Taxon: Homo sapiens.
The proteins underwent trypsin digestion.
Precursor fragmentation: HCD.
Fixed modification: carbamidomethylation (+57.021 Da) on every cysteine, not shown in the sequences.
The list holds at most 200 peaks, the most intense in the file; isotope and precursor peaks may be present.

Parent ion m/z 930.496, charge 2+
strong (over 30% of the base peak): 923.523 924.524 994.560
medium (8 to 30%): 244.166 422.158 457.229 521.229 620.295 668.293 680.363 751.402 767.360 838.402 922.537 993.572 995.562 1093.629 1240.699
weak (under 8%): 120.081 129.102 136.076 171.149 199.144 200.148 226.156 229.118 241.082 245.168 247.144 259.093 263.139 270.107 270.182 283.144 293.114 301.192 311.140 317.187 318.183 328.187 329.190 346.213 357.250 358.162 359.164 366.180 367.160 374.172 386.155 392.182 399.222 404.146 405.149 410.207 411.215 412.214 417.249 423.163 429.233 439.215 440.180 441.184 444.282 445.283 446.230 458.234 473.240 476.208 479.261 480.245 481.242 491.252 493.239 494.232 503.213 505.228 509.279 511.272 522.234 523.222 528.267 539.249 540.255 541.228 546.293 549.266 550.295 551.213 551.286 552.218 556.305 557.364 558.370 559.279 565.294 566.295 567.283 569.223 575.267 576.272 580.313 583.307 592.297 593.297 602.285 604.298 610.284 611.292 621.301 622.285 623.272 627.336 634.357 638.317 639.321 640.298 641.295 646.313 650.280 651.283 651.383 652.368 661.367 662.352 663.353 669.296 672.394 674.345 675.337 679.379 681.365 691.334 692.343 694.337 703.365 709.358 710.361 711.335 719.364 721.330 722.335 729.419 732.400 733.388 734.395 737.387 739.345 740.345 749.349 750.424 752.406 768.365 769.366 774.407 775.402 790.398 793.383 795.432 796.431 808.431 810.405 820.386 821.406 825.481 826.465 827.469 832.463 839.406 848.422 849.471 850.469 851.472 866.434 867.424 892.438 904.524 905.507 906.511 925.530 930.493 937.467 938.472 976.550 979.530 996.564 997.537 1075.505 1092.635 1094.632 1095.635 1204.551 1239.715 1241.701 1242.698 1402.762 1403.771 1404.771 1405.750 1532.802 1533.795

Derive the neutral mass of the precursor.
1858.977 Da, i.e. (m/z − 1.00728) × 2.

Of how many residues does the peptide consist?
17 residues.

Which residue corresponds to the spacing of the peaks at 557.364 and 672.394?
A difference of 115.030 is observed; it matches asparagine (N) with deamidation, residue mass 115.027.

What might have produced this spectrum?
VVEEYFVAPPGN[Deamidated]ISLPK
Match probability: 99%

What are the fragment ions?
923.523: y9 | 924.524: y9 isotope | 994.560: y10 | 995.562: y10 isotope | 1093.629: y11 | 767.360: b6 | 1240.699: y12 | 244.166: y2 | 457.229: b4 | 422.158: internal EEY | 620.295: b5 | 199.144: b2 | 1241.701: y12 isotope | 1094.632: y11 isotope | 925.530: y9 2nd isotope | 358.162: internal VEE | 259.093: internal EE | 592.297: a5 | 171.149: a2 | 768.365: b6 isotope | 905.507: y9-H2O | 328.187: b3 | 826.465: y8 | 480.245: internal PPGN[Deamidated]I | 444.282: y4 | 367.160: internal PPGN[Deamidated] | 557.364: y5 | 1403.771: y13 | 440.180: internal EYF | 404.146: internal EEY-H2O | 410.207: internal YFV | 569.223: internal EEYF | 539.249: internal EYFV | 481.242: internal YFVA | 621.301: b5 isotope | 866.434: b7 | 229.118: internal VE | 996.564: y10 2nd isotope | 937.467: b8 | 311.140: internal YF | 1404.771: y13 isotope | 293.114: internal EY | 136.076: imm Y | 593.297: a5 isotope | 120.081: imm F | 458.234: b4 isotope | 749.349: b6-H2O | 729.419: y7 | 1242.698: y12 2nd isotope | 930.493: prec++ | 906.511: y9-H2O isotope | 558.370: y5 isotope | 423.163: internal EEY isotope | 976.550: y10-H2O | 247.144: internal FV | 827.469: y8 isotope | 241.082: internal EE-H2O | 445.283: y4 isotope | 283.144: internal YF-CO | 357.250: y3 | 429.233: a4 | 938.472: b8 isotope | 1095.635: y11 2nd isotope | 226.156: y2-H2O | 318.183: internal FVA | 1532.802: y14 | 769.366: b6 2nd isotope | 540.255: internal EYFV isotope | 245.168: y2 isotope | 129.102: y1-H2O | 359.164: internal VEE isotope | 405.149: internal EEY-H2O isotope | 602.285: b5-H2O | 583.307: internal PGN[Deamidated]ISL | 270.107: internal PGN[Deamidated] | 1533.795: y14 isotope | 441.184: internal EYF isotope | 672.394: y6 | 411.215: internal YFV isotope | 329.190: b3 isotope | 439.215: b4-H2O | 848.422: b7-H2O | 200.148: b2 isotope

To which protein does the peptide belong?
Glutamyl-tRNA(Gln) amidotransferase subunit C, mitochondrial (GATC, O43716), residues 110 to 126.

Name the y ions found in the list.
y2, y3, y4, y5, y6, y7, y8, y9, y10, y11, y12, y13 and y14.

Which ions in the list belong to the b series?
b2, b3, b4, b5, b6, b7 and b8.

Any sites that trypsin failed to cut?
Missed cleavages: none.